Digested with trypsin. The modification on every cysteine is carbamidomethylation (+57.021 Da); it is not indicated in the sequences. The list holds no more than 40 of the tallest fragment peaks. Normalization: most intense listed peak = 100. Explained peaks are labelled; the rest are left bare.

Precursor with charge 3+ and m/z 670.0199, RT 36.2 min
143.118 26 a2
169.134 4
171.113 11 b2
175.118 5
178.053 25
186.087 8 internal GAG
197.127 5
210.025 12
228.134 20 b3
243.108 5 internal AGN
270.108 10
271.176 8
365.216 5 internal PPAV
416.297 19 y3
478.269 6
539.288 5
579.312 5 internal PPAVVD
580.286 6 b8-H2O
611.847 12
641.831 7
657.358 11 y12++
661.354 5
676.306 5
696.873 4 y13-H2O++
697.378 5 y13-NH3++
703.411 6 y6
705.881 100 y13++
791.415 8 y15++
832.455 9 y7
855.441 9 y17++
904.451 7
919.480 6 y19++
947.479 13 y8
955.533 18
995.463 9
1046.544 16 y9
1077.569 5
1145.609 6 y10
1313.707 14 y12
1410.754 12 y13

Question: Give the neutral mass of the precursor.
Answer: 2007.038 Da [(m/z − 1.00728) × 3].

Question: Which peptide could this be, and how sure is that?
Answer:
* GIGAGAGNPPAVVDETADIRK (confidence 99%)

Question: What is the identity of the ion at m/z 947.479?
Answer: Peak m/z 947.479 -> y8: the last 8 residues (DETADIRK), charge 1+.

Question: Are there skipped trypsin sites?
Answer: Cleavage was missed after R20, for a total of 1.

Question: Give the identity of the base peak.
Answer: The ion observed at m/z 705.881 is y13++. It represents the last 13 residues (PPAVVDETADIRK), charge 2+.

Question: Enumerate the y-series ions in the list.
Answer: y3, y6, y7, y8, y9, y10, y12, y13, y15, y17 and y19.